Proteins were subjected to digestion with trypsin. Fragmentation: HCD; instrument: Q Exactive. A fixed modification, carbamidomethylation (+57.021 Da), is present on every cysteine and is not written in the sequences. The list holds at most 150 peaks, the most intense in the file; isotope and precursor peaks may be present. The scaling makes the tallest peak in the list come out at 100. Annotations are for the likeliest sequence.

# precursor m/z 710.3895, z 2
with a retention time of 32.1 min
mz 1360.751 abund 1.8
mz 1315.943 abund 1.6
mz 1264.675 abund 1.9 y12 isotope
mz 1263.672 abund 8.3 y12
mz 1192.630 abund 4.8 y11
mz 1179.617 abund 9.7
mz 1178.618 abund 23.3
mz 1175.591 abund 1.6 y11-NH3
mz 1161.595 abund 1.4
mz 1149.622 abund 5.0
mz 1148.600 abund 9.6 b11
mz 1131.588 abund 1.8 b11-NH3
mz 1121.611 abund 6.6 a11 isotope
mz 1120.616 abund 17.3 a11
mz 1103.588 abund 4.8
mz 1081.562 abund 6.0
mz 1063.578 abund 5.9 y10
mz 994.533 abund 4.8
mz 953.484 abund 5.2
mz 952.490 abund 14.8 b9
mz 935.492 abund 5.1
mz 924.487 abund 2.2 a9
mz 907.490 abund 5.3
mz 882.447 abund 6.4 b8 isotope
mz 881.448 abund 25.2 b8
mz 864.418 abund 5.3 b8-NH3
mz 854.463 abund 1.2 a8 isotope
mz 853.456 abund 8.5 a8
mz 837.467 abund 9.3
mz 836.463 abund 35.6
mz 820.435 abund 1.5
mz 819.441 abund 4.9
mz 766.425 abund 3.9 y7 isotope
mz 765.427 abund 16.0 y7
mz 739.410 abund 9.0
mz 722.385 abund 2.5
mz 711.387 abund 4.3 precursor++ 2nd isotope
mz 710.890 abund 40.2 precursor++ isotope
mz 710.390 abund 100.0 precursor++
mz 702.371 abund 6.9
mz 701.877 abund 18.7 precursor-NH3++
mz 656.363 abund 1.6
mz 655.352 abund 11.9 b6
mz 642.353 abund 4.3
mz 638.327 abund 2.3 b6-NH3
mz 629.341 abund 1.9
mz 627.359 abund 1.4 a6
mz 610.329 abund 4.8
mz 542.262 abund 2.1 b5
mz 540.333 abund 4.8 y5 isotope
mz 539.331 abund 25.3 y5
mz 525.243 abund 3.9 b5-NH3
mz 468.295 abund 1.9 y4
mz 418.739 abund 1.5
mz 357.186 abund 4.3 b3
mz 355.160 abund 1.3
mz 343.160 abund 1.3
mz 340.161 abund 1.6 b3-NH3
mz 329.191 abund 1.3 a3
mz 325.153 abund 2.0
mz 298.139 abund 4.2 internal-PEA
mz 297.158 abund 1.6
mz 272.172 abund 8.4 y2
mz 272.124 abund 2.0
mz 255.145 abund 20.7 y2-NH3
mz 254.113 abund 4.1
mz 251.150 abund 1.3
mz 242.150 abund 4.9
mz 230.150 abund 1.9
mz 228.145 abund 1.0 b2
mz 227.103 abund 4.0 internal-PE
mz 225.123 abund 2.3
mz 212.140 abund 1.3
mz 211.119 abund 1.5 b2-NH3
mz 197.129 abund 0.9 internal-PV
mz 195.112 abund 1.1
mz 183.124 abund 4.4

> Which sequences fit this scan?
RAEQGLPEAPVPR
Confidence in the match: confident, 99%
Not ruled out: none in contention
Another precursor seems to contribute: IQPSSAPPPLQER, 2+, precursor 710.38. Ions: b2 = 242.150, y5 = 642.353, y6 = 739.410, y7 = 836.463, y9 = 994.533, y10 = 1081.562, y11 = 1178.618